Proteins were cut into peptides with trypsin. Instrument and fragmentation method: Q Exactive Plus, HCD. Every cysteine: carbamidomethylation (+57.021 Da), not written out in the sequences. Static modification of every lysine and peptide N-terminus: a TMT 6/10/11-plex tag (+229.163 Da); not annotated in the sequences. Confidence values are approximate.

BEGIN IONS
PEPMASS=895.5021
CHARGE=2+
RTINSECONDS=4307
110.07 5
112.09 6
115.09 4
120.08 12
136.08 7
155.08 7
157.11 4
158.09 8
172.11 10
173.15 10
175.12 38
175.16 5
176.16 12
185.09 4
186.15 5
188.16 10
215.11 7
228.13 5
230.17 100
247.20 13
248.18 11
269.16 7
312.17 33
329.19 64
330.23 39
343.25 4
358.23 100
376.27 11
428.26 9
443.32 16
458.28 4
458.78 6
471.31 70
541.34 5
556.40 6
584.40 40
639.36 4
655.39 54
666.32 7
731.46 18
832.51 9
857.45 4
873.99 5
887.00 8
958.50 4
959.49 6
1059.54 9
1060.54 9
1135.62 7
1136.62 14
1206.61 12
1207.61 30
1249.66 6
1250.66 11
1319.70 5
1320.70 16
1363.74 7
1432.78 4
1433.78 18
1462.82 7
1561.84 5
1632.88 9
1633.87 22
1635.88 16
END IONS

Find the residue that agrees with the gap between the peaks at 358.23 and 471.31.
A difference of 113.08 is observed; it matches leucine or isoleucine (L/I), residue mass 113.08.

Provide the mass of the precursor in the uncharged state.
The neutral mass is 1788.990 Da, from (m/z − 1.00728) × 2.

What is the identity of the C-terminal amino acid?
Arginine (R)

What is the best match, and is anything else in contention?
- QLIFTTSDNLVPGR (prob. 99%)

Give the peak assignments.
175.12 [y1] | 329.19 [y3] | 428.26 [y4] | 541.34 [y5] | 655.39 [y6] | 857.45 [y8] | 958.50 [y9] | 1059.54 [y10] | 1206.61 [y11] | 1319.70 [y12] | 1432.78 [y13] | 358.23 [b1] | 471.31 [b2] | 584.40 [b3] | 731.46 [b4] | 832.51 [b5] | 1135.62 [b8] | 1249.66 [b9] | 157.11 [y1-H2O] | 158.09 [y1-NH3] | 215.11 [y2-NH3] | 312.17 [y3-NH3] | 330.23 [a1] | 443.32 [a2] | 556.40 [a3] | 155.08 [internal PG] | 228.13 [internal NL] | 112.09 [Imm-R-NH3] | 120.08 [Imm-F] | 230.17 [cleaved tag] | 1060.54 [y10 iso1]

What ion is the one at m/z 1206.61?
For m/z 1206.61, the assignment is y11: the last 11 residues (FTTSDNLVPGR), charge 1+.

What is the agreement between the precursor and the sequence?
Taking 895.5041 as the calculated m/z, the error equals -2.3 ppm.

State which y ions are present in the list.
y1, y3, y4, y5, y6, y8, y9, y10, y11, y12 and y13.